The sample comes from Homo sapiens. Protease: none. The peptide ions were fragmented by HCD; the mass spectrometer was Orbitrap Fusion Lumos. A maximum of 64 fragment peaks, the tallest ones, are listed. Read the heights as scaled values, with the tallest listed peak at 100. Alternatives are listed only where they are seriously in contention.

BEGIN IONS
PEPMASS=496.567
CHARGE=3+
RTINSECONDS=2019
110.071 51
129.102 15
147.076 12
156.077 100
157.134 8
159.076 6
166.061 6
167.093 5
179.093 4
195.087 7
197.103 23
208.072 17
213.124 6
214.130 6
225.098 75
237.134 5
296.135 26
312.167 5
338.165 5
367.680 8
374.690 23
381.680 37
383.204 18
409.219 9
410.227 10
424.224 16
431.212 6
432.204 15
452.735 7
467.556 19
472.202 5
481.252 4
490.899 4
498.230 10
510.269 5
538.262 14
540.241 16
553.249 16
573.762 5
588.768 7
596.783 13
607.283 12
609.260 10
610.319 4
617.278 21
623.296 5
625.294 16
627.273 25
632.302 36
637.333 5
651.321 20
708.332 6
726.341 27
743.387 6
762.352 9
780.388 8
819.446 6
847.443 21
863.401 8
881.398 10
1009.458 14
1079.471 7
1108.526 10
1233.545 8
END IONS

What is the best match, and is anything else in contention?
SHAISEHVEDAGVH
Probability correct: 0.99

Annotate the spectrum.
- y1, 156.08
- y3, 312.17
- y4, 383.20
- y5, 498.23
- y6, 627.27
- y7, 726.34
- y8, 863.40
- y8 2+, 432.20
- y10, 1079.47
- y10 2+, 540.24
- y11 2+, 596.78
- y12 2+, 632.30
- y13 3+, 467.56
- b2, 225.10
- b3, 296.14
- b4, 409.22
- b6, 625.29
- b7, 762.35
- b7 2+, 381.68
- b8 2+, 431.21
- b10 2+, 553.25
- b11 2+, 588.77
- b12, 1233.55
- b12 2+, 617.28
- y2-H2O, 237.13
- y6-H2O, 609.26
- y7-H2O, 708.33
- y12-H2O 2+, 623.30
- b6-H2O, 607.28
- a2, 197.10
- imm. H, 110.07